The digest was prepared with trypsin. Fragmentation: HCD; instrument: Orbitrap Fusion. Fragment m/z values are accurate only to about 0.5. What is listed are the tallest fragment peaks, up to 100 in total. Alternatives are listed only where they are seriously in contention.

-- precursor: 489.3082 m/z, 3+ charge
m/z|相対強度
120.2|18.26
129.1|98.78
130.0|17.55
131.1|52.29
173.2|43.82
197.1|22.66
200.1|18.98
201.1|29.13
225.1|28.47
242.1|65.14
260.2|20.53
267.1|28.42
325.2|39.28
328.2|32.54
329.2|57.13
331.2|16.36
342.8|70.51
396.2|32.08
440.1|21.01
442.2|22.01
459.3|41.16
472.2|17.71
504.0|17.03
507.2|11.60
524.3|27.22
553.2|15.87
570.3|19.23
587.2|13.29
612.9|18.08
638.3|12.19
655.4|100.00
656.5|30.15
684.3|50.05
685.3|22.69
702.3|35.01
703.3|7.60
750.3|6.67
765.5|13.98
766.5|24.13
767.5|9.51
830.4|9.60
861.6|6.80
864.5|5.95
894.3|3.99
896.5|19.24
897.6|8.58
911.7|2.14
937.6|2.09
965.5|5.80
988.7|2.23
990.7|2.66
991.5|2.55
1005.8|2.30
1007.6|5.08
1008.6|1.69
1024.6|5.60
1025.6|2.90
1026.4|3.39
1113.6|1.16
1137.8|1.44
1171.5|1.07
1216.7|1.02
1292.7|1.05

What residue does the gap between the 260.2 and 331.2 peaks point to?
The spacing of 71.0 matches alanine (A), whose residue mass is 71.0.

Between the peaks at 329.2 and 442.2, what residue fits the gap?
Observed 113.0, residue mass 113.1, matched to leucine or isoleucine (L/I).

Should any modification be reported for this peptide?
Modifications to report: none.

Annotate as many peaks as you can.
260.2 [y2 +KL] | 331.2 [y3 +A] | 459.3 [y4 +K] | 655.4 [y6 +PV] | 328.2 [y6(2+)] | 896.5 [y8 +LQ] | 1024.6 [y9 +Q] | 1137.8 [y10 +L] | 612.9 [y11(2+) +S] | 242.1 [b2 +LQ] | 329.2 [b3 +S] | 442.2 [b4 +L] | 570.3 [b5 +Q] | 766.5 [y7-17] | 225.1 [b2-17] | 553.2 [b5-17] | 656.5 [y6 M+1] | 767.5 [y7-17 M+1] | 897.6 [y8 M+1] | 1025.6 [y9 M+1]

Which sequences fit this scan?
LQSLQLQPVKAKL (0.99)